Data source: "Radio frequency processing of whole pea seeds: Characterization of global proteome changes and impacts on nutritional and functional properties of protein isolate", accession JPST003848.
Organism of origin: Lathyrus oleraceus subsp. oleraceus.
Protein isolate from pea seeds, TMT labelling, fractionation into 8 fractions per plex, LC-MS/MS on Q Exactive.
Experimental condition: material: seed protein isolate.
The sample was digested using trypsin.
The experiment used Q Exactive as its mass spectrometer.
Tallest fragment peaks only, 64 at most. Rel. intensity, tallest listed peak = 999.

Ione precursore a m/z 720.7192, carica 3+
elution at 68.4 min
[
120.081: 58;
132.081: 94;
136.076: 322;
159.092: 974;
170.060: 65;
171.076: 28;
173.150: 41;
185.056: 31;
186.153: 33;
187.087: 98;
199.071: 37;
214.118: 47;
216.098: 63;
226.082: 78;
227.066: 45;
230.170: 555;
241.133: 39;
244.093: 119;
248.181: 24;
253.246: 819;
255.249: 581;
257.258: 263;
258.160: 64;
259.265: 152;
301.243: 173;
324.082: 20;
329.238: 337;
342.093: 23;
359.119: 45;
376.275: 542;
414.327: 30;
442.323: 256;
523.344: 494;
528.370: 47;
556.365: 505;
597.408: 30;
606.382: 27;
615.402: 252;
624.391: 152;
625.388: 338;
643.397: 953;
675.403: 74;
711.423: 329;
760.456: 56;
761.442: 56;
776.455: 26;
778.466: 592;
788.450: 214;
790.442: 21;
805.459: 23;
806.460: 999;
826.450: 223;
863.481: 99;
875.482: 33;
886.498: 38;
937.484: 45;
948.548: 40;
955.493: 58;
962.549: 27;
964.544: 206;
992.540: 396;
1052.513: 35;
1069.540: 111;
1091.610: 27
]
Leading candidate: [TMT6plex]-VLNSYWVNEDSTFK[TMT6plex]
Conf.: near certain, 99%
Theoretical neutral mass: 2159.1305 Da; Precursor mass error: +2.5 ppm; Cleavages seen: 13 of 13; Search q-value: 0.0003; Protein match: Ribosomal protein L15 (KIW84_053305, A0A9D4WQ37); Protein positions: 142-155; Residues the ladder does not order: none
Peak annotations:
- 376.275: y1
- 523.344: y2
- 624.391: y3
- 711.423: y4
- 826.450: y5
- 955.493: y6
- 1069.540: y7
- 329.238: b1
- 442.323: b2
- 556.365: b3
- 643.397: b4
- 806.460: b5
- 992.540: b6
- 1091.610: b7
- 606.382: y3-H2O
- 937.484: y6-H2O
- 1052.513: y7-NH3
- 625.388: b4-H2O
- 788.450: b5-H2O
- 301.243: a1
- 414.327: a2
- 528.370: a3
- 615.402: a4
- 778.466: a5
- 964.544: a6
- 214.118: VN internal
- 216.098: NE-CO internal
- 226.082: NE-H2O internal
- 244.093: NE internal
- 359.119: NED internal
- 120.081: immonium F
- 136.076: immonium Y
- 159.092: immonium W
- 230.170: whole tag